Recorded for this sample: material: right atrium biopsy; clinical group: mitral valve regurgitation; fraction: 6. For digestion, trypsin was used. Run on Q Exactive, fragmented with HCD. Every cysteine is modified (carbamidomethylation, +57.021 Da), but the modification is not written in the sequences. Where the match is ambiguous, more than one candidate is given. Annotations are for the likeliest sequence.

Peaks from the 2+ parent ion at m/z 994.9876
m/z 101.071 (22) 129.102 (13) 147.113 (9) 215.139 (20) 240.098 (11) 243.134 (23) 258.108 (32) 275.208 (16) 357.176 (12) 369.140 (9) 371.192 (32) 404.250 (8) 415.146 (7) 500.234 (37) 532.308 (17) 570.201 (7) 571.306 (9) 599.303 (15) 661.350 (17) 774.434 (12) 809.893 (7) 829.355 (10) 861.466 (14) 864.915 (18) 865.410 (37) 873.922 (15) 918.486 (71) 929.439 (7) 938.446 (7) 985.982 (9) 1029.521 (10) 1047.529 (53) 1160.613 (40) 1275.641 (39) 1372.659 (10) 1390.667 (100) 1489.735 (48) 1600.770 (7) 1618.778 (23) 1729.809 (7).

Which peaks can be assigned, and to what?
1390.667	y12
918.486	y8
1047.529	y9
1489.735	y13
1160.613	y10
1275.641	y11
865.410	y15-NH3²⁺
500.234	b4
258.108	int. EQ
371.192	b3
1618.778	y14
243.134	b2
101.071	imm(Q)
215.139	a2
864.915	y15-H2O²⁺
661.350	y5
532.308	y4
275.208	y2
873.922	y15²⁺
599.303	b5
861.466	y7
129.102	y1-H2O
357.176	int. QQ(+0.98)V
774.434	y6
240.098	int. EQ-H2O
1372.659	y12-H2O
1029.521	y9-H2O
829.355	b7
985.982	prec-H2O²⁺
571.306	a5
147.113	y1
404.250	y3
1729.809	y15-NH3
929.439	y16-H2O²⁺
938.446	y16²⁺
809.893	y14²⁺
1600.770	y14-H2O

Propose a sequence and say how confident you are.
{"LEQQ(+0.98)VDDLEGSLEQEKK": 0.99}